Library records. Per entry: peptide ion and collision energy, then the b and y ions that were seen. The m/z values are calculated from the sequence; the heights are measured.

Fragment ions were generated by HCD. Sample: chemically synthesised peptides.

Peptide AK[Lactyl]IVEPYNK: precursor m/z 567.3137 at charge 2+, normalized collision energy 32
147.113	55	y1
261.156	21	y2
272.160	100	b2
385.245	27	b3
424.219	3	y3
431.737	3	y7++
484.313	6	b4
494.261	11	b8++
521.272	94	y4
531.795	9	y8++
613.356	2	b5
650.314	19	y5
710.408	1	b6
749.383	36	y6
862.467	55	y7
873.472	1	b7
1062.583	2	y8

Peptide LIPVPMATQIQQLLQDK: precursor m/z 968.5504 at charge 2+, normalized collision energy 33
147.113	13	y1
227.175	47	b2
262.140	19	y2
324.228	27	b3
390.198	19	y3
423.297	4	b4
503.282	28	y4
616.366	17	y5
744.425	19	y6
757.406	83	y13++
806.940	4	y14++
855.466	20	y15++
872.484	32	y7
985.568	33	y8
1113.626	20	y9
1214.674	36	y10
1285.711	49	y11
1416.752	13	y12
1513.804	100	y13
1612.873	4	y14
1709.925	12	y15

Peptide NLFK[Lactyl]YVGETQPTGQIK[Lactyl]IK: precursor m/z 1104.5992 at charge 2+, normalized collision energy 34
147.113	14	y1
228.134	75	b2
260.197	14	y2
375.203	100	b3
460.313	67	y3
573.397	25	y4
575.319	48	b4
701.456	9	y5
738.382	8	b5
758.477	18	y6
837.451	6	b6
859.525	5	y7
956.578	97	y8
1185.684	15	y10
1314.726	6	y11
1371.748	31	y12
1470.816	13	y13
1633.880	5	y14

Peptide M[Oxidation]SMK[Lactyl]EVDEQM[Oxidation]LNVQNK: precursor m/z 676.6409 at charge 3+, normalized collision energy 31
131.081	12	y2++
147.113	80	y1
235.075	9	b2
261.156	100	y2
348.141	25	b5++
366.115	5	b3
389.214	45	y3
397.675	11	b6++
488.283	33	y4
495.755	4	y8++
566.231	44	b4
602.326	80	y5
657.257	21	b10++
695.274	54	b5
715.410	67	y6
794.342	41	b6
862.445	33	y7
909.369	17	b7
990.504	15	y8
1038.412	7	b8
1234.573	3	y10

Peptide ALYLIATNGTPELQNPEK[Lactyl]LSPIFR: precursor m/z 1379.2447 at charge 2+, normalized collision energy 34
175.119	26	y1
185.128	17	b2
322.187	7	y2
348.192	100	b3
461.276	65	b4
532.324	54	y4
574.360	16	b5
619.356	52	y5
645.397	5	b6
732.440	23	y6
917.509	4	b9
932.556	18	y7
1158.652	61	y9
1272.695	30	y10
1400.753	15	y11
1513.837	12	y12
1739.933	81	y14
1898.002	24	y16

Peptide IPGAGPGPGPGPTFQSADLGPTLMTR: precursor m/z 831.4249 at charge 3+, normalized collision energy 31
175.119	100	y1
211.144	12	b2
268.166	4	b3
276.167	4	y2
311.173	5	y5++
359.699	7	y6++
396.224	16	b5
407.207	3	y3
520.291	15	y4
550.298	13	b7
647.351	7	b8
704.373	19	b9
718.392	41	y6
775.413	30	y7
801.425	1	b10
858.447	18	b11
888.497	9	y8
1003.524	27	y9
1056.547	21	b13
1074.561	9	y10
1141.565	2	y24++
1203.616	6	b14
1289.652	10	y12
1331.674	1	b15
1418.706	2	b16
1489.743	1	b17
1537.768	1	y14

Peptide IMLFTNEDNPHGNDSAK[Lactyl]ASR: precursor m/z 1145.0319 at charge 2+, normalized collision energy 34
175.119	12	y1
245.132	59	b2
262.151	9	y2
333.188	17	y3
358.216	21	b3
505.284	5	b4
533.304	11	y4
557.765	11	y10++
604.341	6	y5
606.292	9	y11++
691.373	51	y6
785.348	3	y14++
806.400	13	y7
842.370	3	y15++
849.417	3	b7
892.893	5	y16++
920.443	20	y8
966.428	10	y17++
977.465	77	y9
1022.970	8	y18++
1088.490	6	y19++
1114.524	25	y10
1211.576	100	y11
1312.599	5	b11
1325.619	31	y12
1440.646	19	y13
1569.689	10	y14
1598.690	3	b14
1683.732	10	y15
1784.779	11	y16
1931.848	4	y17

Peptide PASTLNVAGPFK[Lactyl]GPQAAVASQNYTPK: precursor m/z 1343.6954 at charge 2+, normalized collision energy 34
169.097	16	b2
256.129	16	b3
470.261	53	b5
584.304	22	b6
683.372	95	b7
716.365	20	y14++
750.378	55	y6
754.409	100	b8
769.404	38	b15++
811.431	19	b9
925.494	27	b19++
1078.553	32	y10